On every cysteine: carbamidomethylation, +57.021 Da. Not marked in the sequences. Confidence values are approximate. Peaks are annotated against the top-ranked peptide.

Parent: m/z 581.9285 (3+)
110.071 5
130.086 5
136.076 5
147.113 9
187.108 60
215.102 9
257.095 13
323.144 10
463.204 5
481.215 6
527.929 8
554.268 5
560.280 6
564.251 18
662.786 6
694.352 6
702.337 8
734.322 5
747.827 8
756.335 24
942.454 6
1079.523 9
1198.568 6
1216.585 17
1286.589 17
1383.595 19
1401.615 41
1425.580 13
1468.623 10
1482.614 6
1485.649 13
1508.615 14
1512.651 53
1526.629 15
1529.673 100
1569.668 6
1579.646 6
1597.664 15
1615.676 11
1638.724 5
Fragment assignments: no ion series assigned
Match: unidentified

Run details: This sample is of Homo sapiens origin. Conditions of this sample: strain: Jurkat T cells with Raji B cells; material: cell lysate; extract: Strep-Tactin affinity purification of PD-1 complexes. The protease here was trypsin. Instrument of acquisition: Orbitrap Fusion Lumos. Fragment m/z values are singly charged equivalents where a charge could be assigned, and as recorded otherwise.